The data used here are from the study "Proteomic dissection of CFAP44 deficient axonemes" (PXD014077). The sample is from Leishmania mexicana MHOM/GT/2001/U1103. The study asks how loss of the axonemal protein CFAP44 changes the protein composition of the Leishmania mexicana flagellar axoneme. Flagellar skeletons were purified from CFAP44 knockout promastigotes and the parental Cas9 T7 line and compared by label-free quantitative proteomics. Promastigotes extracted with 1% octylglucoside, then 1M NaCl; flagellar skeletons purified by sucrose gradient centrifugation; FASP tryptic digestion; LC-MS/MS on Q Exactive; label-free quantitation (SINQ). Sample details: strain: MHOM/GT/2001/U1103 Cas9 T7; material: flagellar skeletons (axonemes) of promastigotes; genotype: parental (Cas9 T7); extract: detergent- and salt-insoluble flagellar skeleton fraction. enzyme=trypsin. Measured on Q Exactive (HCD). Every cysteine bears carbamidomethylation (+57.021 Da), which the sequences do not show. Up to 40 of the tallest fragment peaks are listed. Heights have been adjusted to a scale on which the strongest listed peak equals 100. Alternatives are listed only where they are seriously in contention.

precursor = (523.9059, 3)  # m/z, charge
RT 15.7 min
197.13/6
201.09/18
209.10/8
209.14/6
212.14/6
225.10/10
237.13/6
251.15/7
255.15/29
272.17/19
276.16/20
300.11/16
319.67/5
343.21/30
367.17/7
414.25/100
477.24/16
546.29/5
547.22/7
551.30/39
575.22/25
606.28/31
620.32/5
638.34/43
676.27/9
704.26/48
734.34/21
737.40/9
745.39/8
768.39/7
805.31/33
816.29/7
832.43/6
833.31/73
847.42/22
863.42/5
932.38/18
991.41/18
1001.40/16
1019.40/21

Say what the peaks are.
272.17 y2 +PR | 343.21 y3 +A | 414.25 y4 +A | 551.30 y5 +H | 276.16 y5^2+ | 638.34 y6 +S | 319.67 y6^2+ | 737.40 y7 +V | 575.22 b4 | 704.26 b5 +E | 833.31 b6 +E | 932.38 b7 +V | 1019.40 b8 +S | 255.15 y2-NH3 | 620.32 y6-H2O | 300.11 b2-NH3 | 816.29 b6-NH3 | 1001.40 b8-H2O | 547.22 a4 | 676.27 a5 | 805.31 a6 | 991.41 a8 | 209.10 int HA | 225.10 int SH | 367.17 int SHAA

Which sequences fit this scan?
CREEEEVSHAAPR (prob. 99%)

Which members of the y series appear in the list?
y2, y3, y4, y5, y6 and y7.

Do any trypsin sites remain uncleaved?
Yes: after R2 (1 in all).

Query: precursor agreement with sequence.
Theoretical m/z = 523.9073, thus error = -2.7 ppm.

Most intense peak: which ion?
The peak at m/z 414.25 is assigned to y4, which represents the last 4 residues (AAPR), charge 1+.